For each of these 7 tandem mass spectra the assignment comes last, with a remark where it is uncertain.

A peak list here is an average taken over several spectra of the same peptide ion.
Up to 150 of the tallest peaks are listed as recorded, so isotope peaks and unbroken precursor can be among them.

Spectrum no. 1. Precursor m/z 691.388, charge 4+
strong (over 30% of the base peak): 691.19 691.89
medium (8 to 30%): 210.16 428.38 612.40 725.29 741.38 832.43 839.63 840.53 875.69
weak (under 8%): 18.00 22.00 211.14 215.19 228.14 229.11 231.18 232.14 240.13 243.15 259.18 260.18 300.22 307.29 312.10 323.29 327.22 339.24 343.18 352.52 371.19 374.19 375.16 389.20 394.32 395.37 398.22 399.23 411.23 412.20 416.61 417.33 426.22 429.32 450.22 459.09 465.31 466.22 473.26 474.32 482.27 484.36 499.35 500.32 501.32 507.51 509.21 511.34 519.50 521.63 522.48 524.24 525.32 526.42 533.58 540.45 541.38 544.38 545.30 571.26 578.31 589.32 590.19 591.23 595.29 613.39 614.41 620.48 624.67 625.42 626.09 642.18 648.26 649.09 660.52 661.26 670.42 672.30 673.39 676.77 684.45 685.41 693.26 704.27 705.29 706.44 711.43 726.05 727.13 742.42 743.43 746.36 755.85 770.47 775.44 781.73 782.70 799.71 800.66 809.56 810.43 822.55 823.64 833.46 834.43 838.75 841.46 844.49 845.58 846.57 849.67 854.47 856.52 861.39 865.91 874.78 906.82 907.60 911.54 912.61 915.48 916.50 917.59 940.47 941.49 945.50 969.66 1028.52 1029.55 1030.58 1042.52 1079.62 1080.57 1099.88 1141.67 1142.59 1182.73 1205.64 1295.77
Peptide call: LNVALTASGLLELVSDSPAAVELAPGVR
Probability: 0.99
Monoisotopic mass: 2761.5226 Da | Share of listed intensity explained: 18% | Protein's organism: Escherichia coli
Annotation:
- b2-18, 210.16
- b2, 228.14
- b3, 327.22
- b4, 398.22
- y4-17, 411.23
- y4, 428.38
- y4+i, 429.32
- y5-17, 482.27
- y5, 499.35
- y5+i, 500.32
- b5, 511.34
- y11(2+), 540.45
- y6 or b6, 612.40
- y7, 741.38
- y7+i, 742.42
- b8, 770.47
- y8-18, 822.55
- y8, 840.53
- y8+i, 841.46
- y9, 911.54
- b10, 940.47
- y11, 1079.62
- y11+i, 1080.57
- b12, 1182.73
- b13, 1295.77

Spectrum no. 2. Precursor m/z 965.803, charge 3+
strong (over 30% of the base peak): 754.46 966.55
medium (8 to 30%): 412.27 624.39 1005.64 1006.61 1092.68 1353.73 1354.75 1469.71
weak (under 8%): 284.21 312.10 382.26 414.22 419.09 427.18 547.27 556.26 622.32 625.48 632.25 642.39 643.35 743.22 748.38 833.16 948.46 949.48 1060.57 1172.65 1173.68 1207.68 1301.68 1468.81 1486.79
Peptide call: AC(cam)EEAAEGQVVSPVNFN(deam)SPGQVVIAGHK
Probability: 0.65
Other possibilities: AC(cam)EEAAEGQVVSPVN(deam)FNSPGQVVIAGHK (0.25)
Same sequence; the site is what is uncertain.
Protein's organism: Escherichia coli
Annotation (first sequence):
- y2, 284.21
- y4, 412.27
- y6, 624.39
- b6, 632.25
- b7-18, 743.22
- y16(2+), 833.16
- y10, 1005.64
- y10+i, 1006.61
- y11, 1092.68
- y12, 1207.68
- y13, 1354.75
- y14, 1468.81

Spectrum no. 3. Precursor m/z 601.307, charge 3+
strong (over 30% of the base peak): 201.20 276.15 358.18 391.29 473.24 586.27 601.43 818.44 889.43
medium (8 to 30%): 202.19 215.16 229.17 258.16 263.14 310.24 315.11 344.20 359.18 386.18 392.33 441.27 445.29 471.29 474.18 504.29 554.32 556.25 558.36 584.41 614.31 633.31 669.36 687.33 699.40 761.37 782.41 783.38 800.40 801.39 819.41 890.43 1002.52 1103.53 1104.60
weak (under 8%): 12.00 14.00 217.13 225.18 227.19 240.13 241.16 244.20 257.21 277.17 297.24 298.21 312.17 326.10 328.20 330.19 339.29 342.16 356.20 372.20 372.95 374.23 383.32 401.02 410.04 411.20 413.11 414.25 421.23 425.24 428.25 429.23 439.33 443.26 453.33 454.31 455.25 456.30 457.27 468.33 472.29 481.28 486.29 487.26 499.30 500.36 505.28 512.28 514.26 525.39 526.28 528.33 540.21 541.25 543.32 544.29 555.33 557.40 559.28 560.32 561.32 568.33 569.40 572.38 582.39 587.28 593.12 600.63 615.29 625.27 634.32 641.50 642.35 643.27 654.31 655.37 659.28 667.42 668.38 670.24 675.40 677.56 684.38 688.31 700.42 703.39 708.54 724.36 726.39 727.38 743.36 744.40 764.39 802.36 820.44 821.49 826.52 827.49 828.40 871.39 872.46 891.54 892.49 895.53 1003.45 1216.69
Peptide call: DLDEIITIAGQELN(deam)EK
Probability: 0.99
Monoisotopic mass: 1800.8993 Da | Share of listed intensity explained: 48% | Protein's organism: Escherichia coli
Annotation:
- a2, 201.20
- b2, 229.17
- y2-18, 258.16
- y2, 276.15
- b3-18, 326.10
- b3, 344.20
- y3, 391.29
- y3+i, 392.33
- y8(2+), 445.29
- b8(2+), 457.27
- b4, 473.24
- b4+i, 474.18
- y4-18, 486.29
- y4, 504.29
- y4+i, 505.28
- y10-18(2+), 543.32
- b5, 586.27
- b5+i, 587.28
- y5, 633.31
- y5+i, 634.32
- b6, 699.40
- b6+i, 700.42
- y6-18, 743.36
- y6, 761.37
- b7-18, 782.41
- b7-18+i, 783.38
- b7, 800.40
- y7, 818.44
- y7+i, 819.41
- y8, 889.43
- y8+i, 890.43
- y9, 1002.52
- y9+i, 1003.45
- y10, 1103.53
- y10+i, 1104.60
- y11, 1216.69

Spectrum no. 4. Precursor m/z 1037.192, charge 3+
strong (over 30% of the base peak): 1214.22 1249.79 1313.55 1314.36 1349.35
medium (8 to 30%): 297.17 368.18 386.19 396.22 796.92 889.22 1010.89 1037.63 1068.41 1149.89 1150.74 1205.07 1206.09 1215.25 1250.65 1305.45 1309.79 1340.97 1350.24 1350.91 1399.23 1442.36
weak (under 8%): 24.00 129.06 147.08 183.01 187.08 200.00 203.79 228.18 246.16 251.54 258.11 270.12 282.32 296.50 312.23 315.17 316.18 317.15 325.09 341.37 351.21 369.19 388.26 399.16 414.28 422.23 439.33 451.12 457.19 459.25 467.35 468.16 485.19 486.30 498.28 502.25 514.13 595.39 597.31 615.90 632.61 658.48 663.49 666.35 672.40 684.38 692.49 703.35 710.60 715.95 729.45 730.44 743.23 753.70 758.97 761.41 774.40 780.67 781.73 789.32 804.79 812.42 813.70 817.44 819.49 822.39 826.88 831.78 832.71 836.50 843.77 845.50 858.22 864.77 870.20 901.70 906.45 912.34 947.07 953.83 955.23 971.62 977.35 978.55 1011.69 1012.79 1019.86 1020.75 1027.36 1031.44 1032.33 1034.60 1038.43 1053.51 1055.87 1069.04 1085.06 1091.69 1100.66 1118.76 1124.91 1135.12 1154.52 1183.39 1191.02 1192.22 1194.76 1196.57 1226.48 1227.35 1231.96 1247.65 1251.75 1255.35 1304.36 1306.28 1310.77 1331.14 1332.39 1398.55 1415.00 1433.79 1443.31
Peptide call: AGVSVAQAQYDLMLAGYRDEEIAQAAAAVK
Probability: 0.98
Monoisotopic mass: 3108.5550 Da | Share of listed intensity explained: 17%
Annotation:
- y1, 147.08
- y2, 246.16
- b4-18, 297.17
- b4, 315.17
- a5, 386.19
- y4, 388.26
- b5-18, 396.22
- b5, 414.28
- y5, 459.25
- b6, 485.19
- y7, 658.48
- b8, 684.38
- y8, 729.45
- b9, 812.42
- y10, 971.62
- y19(2+), 1010.89
- y20(2+), 1068.41
- y11, 1100.66
- y21(2+), 1149.89
- y22-17(2+) or y22-18(2+), 1205.07
- y24(2+), 1313.55

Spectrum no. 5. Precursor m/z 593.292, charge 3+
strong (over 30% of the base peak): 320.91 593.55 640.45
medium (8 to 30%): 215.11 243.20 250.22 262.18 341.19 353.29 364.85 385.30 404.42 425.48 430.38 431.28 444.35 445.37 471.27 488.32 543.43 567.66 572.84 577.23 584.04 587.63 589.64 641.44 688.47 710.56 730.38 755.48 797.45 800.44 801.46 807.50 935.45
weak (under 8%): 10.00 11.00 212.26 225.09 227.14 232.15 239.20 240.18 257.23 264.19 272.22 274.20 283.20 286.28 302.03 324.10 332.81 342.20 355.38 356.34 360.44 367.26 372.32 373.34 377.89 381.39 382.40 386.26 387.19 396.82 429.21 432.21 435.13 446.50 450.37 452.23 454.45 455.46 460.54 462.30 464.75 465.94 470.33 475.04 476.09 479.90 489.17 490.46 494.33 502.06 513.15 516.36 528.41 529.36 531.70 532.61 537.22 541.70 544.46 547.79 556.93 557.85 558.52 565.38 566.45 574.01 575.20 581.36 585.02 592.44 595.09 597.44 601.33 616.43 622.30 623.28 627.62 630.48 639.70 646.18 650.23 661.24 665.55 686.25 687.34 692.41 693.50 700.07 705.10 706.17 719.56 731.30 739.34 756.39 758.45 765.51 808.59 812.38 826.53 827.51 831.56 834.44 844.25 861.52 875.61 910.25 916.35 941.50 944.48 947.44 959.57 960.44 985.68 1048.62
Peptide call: EIFGSSDTDADPVAVVR
Probability: 0.99
Monoisotopic mass: 1776.8530 Da | Share of listed intensity explained: 22% | Protein's organism: Escherichia coli
Annotation:
- b2, 243.20
- y2-17, 257.23
- y2, 274.20
- y6(2+), 320.91
- y3, 373.34
- b4-18, 429.21
- y4, 444.35
- y4+i, 445.37
- y9(2+), 471.27
- b5-18, 516.36
- y5, 543.43
- y5+i, 544.46
- y6, 640.45
- y6+i, 641.44
- y7, 755.48
- y7+i, 756.39
- y8, 826.53
- y9, 941.50

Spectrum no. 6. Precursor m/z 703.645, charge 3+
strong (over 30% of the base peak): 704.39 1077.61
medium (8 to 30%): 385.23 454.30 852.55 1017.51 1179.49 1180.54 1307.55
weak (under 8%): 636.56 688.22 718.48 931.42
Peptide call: QADSMLGVQYSSC(cam)C(cam)YAIR
Probability: 0.60
Annotation:
- b4-17, 385.23
- y9, 1179.49
- y10, 1307.55

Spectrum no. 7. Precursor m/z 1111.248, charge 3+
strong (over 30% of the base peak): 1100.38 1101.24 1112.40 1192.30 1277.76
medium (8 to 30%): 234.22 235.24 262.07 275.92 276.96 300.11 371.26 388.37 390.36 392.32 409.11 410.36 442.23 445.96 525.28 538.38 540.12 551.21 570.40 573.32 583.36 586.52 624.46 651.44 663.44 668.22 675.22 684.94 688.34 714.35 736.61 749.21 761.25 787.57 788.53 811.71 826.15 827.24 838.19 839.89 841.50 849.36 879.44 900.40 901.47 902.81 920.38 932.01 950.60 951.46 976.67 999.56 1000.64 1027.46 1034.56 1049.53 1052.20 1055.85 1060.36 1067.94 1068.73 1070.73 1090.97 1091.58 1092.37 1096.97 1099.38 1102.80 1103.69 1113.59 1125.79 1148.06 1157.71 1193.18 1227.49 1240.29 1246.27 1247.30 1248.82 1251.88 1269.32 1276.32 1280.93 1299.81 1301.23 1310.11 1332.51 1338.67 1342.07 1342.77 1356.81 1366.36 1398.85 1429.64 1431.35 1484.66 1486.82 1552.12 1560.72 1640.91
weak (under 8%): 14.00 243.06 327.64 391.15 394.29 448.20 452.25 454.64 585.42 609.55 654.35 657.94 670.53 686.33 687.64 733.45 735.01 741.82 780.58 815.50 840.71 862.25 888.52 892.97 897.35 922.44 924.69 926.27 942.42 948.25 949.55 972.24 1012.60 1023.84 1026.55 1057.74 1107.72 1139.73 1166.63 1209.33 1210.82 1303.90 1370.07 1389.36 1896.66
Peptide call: NFFELEGIAIPHGTSAYM(ox)GPIAVLVDAIIEK
Probability: 0.99
Monoisotopic mass: 3330.7210 Da | Share of listed intensity explained: 19% | Protein's organism: Escherichia coli
Annotation:
- b2, 262.07
- y2, 275.92
- y3-18, 371.26
- y7(2+), 394.29
- b3, 409.11
- b4, 538.38
- y5, 573.32
- b5, 651.44
- b12(2+), 684.94
- y6, 688.34
- y21(3+), 733.45
- y7, 787.57
- y15-18(2+), 815.50
- y8, 900.40
- y8+i, 901.47
- a8, 922.44
- b17(2+), 924.69
- b8, 950.60
- b8+i, 951.46
- y9, 999.56
- y9+i, 1000.64
- b19(2+), 1026.55
- y10, 1070.73
- y11-17, 1166.63
- y12, 1280.93
- y14, 1484.66

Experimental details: The sample was taken from Escherichia coli. The experiment used HCD for fragmentation. Low-resolution MS/MS; allow 0.5 m/z on fragment masses.